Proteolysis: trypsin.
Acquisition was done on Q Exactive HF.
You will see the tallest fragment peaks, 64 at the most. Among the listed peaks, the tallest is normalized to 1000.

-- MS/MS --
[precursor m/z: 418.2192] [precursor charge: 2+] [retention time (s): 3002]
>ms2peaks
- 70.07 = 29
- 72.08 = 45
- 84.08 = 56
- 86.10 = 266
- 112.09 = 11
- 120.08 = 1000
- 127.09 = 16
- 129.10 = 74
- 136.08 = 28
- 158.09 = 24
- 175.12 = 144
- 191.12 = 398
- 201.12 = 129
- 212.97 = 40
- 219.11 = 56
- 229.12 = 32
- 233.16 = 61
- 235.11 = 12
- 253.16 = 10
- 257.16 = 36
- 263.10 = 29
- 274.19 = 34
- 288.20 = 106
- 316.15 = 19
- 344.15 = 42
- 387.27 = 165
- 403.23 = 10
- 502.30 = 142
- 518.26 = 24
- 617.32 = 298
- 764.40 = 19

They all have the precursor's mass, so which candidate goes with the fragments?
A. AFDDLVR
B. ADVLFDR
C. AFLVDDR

It's A: AFDDLVR.

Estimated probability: 0.99
Ions assigned:
mz,ion
72.08,immonium V
86.10,immonium L/I
112.09,immonium R-NH3
120.08,immonium F
158.09,y1-NH3
175.12,y1
191.12,a2
201.12,int DL-CO
219.11,b2
229.12,int DL
235.11,int FD-CO
257.16,y2-NH3
263.10,int FD
274.19,y2
344.15,int DDL
387.27,y3
502.30,y4
617.32,y5
764.40,y6